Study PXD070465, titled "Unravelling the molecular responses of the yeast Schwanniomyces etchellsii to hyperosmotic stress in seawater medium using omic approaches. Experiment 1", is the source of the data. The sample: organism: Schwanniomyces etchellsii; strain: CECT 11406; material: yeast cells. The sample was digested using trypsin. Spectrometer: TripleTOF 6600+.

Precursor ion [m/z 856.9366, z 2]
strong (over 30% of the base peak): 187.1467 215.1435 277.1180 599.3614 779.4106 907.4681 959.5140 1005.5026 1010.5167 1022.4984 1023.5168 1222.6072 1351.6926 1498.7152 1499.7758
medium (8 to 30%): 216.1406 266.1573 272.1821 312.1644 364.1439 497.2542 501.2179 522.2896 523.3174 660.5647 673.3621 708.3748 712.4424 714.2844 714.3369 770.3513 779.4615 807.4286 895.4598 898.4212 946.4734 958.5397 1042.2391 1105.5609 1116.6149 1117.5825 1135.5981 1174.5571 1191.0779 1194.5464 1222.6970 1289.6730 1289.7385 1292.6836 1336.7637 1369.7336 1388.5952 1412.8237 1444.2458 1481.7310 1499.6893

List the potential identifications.
TIFESLDQAWSFLR, 0.99

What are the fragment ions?
y5+ (708.3748), y6+ +A (779.4106), y7+ +Q (907.4681), y8+ +D (1022.4984), y10+ +SL (1222.6072), y12+ +FE (1498.7152), internal FES (364.1439)

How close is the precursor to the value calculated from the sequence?
The expected m/z is 856.9358, making the error +1.0 ppm.

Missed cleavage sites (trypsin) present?
Zero missed sites.

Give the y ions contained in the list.
y5, y6, y7, y8, y10 and y12.